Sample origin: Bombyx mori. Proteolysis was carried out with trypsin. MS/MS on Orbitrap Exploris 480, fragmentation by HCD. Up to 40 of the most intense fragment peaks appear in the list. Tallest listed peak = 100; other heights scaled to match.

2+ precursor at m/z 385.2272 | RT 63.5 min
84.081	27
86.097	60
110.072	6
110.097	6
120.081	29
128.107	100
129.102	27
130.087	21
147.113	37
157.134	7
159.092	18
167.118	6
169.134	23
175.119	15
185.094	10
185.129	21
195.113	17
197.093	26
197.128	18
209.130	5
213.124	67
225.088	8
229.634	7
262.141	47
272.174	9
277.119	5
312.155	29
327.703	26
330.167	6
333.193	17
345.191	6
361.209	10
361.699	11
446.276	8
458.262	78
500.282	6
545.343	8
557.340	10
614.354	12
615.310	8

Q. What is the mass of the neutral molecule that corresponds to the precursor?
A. Evaluating 2 × (m/z − 1.00728) gives 768.440 Da.

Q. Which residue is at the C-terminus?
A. K, that is, lysine.

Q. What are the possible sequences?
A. [+42.0106]-LGVPVDK
Confidence: 0.90

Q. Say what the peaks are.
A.
- 147.113: y1 +K
- 262.141: y2 +D
- 361.209: y3 +V
- 458.262: y4 +P
- 229.634: y4++
- 614.354: y6 +GV
- 213.124: b2 +[+42.0106]-LG
- 129.102: y1-H2O
- 130.087: y1-NH3
- 195.113: b2-H2O
- 128.107: a1
- 185.129: a2
- 169.134: int(VP-CO)
- 197.128: int(VP)
- 312.155: int(PVD)
- 84.081: K-NH3 immonium
- 86.097: L/I immonium

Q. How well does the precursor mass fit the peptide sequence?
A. Against the calculated m/z of 385.2264, the error is +2.2 ppm.

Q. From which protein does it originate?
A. Rho GDP-dissociation inhibitor 3 (A0A8R2M278), residues 135 to 141.

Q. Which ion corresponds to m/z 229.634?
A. m/z 229.634 is y4++: the last 4 residues (PVDK), charge 2+.

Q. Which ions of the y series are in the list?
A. y1, y2, y3, y4 and y6.